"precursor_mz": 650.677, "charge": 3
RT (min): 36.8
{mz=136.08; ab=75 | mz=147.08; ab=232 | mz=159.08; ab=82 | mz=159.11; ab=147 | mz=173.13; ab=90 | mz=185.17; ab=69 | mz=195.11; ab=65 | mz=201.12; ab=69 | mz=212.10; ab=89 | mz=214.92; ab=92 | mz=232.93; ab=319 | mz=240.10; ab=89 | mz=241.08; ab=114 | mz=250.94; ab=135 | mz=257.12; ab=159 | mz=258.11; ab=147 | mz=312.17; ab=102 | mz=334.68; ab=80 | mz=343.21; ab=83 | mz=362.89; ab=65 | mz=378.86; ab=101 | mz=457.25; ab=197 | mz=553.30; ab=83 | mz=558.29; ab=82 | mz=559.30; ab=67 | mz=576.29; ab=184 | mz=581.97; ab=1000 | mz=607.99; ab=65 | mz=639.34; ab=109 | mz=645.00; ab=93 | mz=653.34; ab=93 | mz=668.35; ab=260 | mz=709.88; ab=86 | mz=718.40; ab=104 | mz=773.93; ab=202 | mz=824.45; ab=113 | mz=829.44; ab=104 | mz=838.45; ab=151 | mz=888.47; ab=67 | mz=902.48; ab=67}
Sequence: SVRNPNPSAPRELKEQQ
Assignment confidence: confident
Mods: none
Explained intensity: 38%
Bonds covered: 8 of 16
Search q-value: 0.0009
Protein: Alpha-2-antiplasmin (SERPINF2, P08697)
Protein positions: 432-448
Annotated peaks: 147.08 is y1 | 159.11 is a2 | 257.12 is y2-H2O | 258.11 is y2-NH3 | 334.68 is b6++ | 343.21 is b3 | 457.25 is b4 | 645.00 is precursor-NH3+++ | 653.34 is b12++ | 668.35 is b6 | 709.88 is b13++ | 773.93 is b14++ | 829.44 is b15-H2O++ | 838.45 is b15++ | 902.48 is b16++

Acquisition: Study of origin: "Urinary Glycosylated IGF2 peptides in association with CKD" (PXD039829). Sample organism: Homo sapiens. Recorded for this sample: material: urine; method: CE-MS/MS, Orbitrap Velos, positive mode, HCD. No digest: the peptides were measured without adding a protease.